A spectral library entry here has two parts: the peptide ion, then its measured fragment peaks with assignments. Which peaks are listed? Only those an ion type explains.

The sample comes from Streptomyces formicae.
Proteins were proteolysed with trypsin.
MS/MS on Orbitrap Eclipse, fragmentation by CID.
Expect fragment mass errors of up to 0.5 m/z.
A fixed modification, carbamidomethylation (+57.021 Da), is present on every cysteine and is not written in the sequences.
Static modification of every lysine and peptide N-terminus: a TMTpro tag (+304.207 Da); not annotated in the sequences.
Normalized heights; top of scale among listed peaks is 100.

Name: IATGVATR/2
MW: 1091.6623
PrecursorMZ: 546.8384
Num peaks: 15
175.1 12 y1
259.1 13 y2-NH3
330.2 11 y3-NH3
390.2 15 a1
418.3 76 b1
419.2 14 b1 13C
489.3 21 b2
503.3 12 y5
537.8 84 prec-H2O^2
604.4 16 y6
647.4 18 b4
675.4 100 y7
746.4 54 b5
817.5 58 b6
918.5 46 b7
Reliability: 0.99

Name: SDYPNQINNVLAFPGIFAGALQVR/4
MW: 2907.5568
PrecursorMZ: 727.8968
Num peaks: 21
274.2 11 y2
402.2 22 y3
505.2 39 b6^2
515.3 28 y4
561.8 38 b7^2
564.8 39 y11^2
586.4 14 y5
638.3 20 y12^2
643.4 100 y6
644.4 32 y6 13C
670.3 46 b3
671.3 17 b3 13C
675.8 33 b9^2
714.4 29 y7
817.4 53 b12^2
861.5 29 y8
890.9 24 b13^2
894.4 25 y17^2
1009.5 17 b6
1122.5 13 b7
1128.7 18 y11
Reliability: 0.99

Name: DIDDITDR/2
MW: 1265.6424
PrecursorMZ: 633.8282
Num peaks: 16
391.2 5 y3
420.2 90 b1
421.2 5 b1 13C
504.3 90 y4
505.2 5 y4 13C
533.4 5 b2
619.4 63 y5
624.9 63 prec-H2O^2
648.4 48 b3
734.3 6 y6
763.4 89 b4
847.4 100 y7
848.4 16 y7 13C
876.3 12 b5
1092.6 61 b7
1093.5 8 b7 13C
Reliability: 0.99